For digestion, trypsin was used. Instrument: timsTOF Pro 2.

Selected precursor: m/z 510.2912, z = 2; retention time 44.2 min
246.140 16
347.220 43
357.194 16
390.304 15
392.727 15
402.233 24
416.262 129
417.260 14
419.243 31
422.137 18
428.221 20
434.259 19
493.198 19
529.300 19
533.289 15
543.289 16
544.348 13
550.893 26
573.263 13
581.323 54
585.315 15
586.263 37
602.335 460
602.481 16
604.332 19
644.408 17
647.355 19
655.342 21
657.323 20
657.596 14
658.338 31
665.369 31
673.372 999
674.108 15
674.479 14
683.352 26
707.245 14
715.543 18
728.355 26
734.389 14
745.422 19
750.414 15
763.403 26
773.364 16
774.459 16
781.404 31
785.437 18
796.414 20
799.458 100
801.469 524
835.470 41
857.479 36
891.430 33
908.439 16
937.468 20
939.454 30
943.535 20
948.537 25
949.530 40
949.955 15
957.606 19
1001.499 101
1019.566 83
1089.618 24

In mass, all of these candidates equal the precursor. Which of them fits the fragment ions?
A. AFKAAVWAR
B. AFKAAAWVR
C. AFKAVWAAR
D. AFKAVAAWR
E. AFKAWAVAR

Result: E, AFKAWAVAR. Matched b and y ions by option: 4 for A, 4 for B, 4 for C, 4 for D and 6 for E.

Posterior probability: 99%
Annotated peaks:
| m/z | ion |
|---|---|
| 416.262 | y4 |
| 602.335 | y5 |
| 673.372 | y6 |
| 801.469 | y7 |
| 948.537 | y8 |
| 604.332 | b5 |
| 585.315 | y5-NH3 |
| 392.727 | y7-NH3++ |
| 658.338 | b6-NH3 |